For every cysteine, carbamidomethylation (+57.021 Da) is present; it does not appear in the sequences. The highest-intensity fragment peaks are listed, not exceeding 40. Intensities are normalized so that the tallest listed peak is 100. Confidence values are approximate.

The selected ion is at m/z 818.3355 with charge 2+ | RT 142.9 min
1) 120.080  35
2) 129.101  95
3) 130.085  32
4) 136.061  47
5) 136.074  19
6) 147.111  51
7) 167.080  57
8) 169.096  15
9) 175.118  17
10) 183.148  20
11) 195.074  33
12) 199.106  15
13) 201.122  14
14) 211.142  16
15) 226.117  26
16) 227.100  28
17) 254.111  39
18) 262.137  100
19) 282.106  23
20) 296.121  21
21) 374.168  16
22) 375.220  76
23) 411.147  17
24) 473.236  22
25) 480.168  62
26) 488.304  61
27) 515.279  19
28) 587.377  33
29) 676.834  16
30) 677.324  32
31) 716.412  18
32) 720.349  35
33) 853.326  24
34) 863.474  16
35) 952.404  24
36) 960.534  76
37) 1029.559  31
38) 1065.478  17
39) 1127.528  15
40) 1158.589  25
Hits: {"DS(+79.97)PES(+79.97)PFEVIIDK": 0.99}
PTMs: phosphorylation on S2 and phosphorylation on S5; Chemical formula: C66H104N14O30P2; Calculated mass: 1634.6518 Da; Bond coverage: 9 of 12; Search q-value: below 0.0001; Precursor neutral mass: 1634.656 Da
Assigned peaks:
1) 120.080  35 = immonium F
2) 129.101  95 = y1-H2O
3) 130.085  32 = y1-NH3
4) 136.061  47 = ?
5) 136.074  19 = ?
6) 147.111  51 = y1
7) 167.080  57 = ?
8) 169.096  15 = ?
9) 175.118  17 = ?
10) 183.148  20 = ?
11) 195.074  33 = ?
12) 199.106  15 = int. PE-CO
13) 201.122  14 = ?
14) 211.142  16 = ?
15) 226.117  26 = ?
16) 227.100  28 = int. PE
17) 254.111  39 = ?
18) 262.137  100 = y2
19) 282.106  23 = b3-H3PO4
20) 296.121  21 = ?
21) 374.168  16 = int. PFE
22) 375.220  76 = y3
23) 411.147  17 = b4-H3PO4
24) 473.236  22 = int. PFEV
25) 480.168  62 = ?
26) 488.304  61 = y4
27) 515.279  19 = y9-H3PO4++
28) 587.377  33 = y5
29) 676.834  16 = ?
30) 677.324  32 = ?
31) 716.412  18 = y6
32) 720.349  35 = ?
33) 853.326  24 = ?
34) 863.474  16 = y7
35) 952.404  24 = ?
36) 960.534  76 = y8
37) 1029.559  31 = y9-H3PO4
38) 1065.478  17 = ?
39) 1127.528  15 = y9
40) 1158.589  25 = y10-H3PO4

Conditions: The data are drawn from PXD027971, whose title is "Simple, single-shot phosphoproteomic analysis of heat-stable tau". Organisms in this study: Macaca mulatta and Rattus norvegicus. Heat-stable (boiled, high salt, beta-mercaptoethanol) brain lysate; DTT or TCEP reduction, iodoacetamide alkylation, trypsin digestion, C18 desalting; total or TiO2-enriched phosphopeptides; nanoAcquity C18 140 min gradient, Q Exactive Plus, top-20 DDA HCD. Conditions of this sample: material: dorsolateral prefrontal cortex; time: 25.3 years of age; age group: aged; extract: heat-stable fraction, TiO2 phosphopeptide enrichment. The proteins were cleaved with trypsin.